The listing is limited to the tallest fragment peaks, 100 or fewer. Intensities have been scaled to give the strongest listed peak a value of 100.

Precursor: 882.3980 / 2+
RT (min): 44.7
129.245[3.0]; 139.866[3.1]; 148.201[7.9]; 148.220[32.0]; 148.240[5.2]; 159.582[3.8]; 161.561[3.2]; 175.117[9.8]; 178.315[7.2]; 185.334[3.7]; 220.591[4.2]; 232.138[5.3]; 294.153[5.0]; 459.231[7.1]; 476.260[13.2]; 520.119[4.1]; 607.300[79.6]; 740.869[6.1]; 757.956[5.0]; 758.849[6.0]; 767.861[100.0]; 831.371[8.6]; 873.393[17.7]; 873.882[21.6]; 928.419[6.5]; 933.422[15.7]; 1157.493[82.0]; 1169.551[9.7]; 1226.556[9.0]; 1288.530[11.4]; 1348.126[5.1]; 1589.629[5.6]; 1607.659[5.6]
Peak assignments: 175.117 is y1+; 232.138 is y2+; 459.231 is y4-NH3+; 476.260 is y4+; 607.300 is y5+; 758.849 is y14-H2O++; 767.861 is y14++; 831.371 is b8+; 873.393 is prec-H2O++; 873.882 is prec-NH3++; 928.419 is b9+; 933.422 is y9+; 1157.493 is b12+; 1169.551 is y11-NH3+; 1288.530 is b13+
Sequence: GGDQYGPRPGGDMPFGR, probability 0.90
Modified residues: none
Chemical formula: C75H110N24O24S
Precursor error: -1.8 ppm
Share of listed intensity explained: 77%
Neutral mass: 1762.781 Da
Order not shown by the fragments: G1-D3, Q4-R8, G10-D12, P14-F15

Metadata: Species in the dataset: Yarrowia lipolytica and Rhodotorula toruloides. Sample details: strain: IFO0880; material: cells; method: label-free data-dependent acquisition, Orbitrap Fusion Lumos. Digest: trypsin. Method used for fragmentation: HCD.